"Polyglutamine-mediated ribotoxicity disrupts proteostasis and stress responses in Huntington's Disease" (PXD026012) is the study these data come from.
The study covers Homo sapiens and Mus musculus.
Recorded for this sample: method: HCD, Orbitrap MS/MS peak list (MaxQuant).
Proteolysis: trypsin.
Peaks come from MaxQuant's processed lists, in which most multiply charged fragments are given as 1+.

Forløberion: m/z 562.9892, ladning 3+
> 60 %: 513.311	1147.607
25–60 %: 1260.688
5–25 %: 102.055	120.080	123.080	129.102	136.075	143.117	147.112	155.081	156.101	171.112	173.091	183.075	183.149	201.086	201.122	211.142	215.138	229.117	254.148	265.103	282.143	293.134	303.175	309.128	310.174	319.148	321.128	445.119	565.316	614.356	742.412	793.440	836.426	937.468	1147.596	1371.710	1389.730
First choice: AVLK[Lactyl]FAAATGATPIAGR (tentative, 40%) or something unlisted (tentative, 60%)
Identified fragments:
| m/z | ion |
|---|---|
| 303.175 | y(3) |
| 513.311 | y(5) |
| 614.356 | y(6) |
| 742.412 | y(8) |
| 171.112 | b(2) |
| 143.117 | a(2) |
| 120.080 | imm F |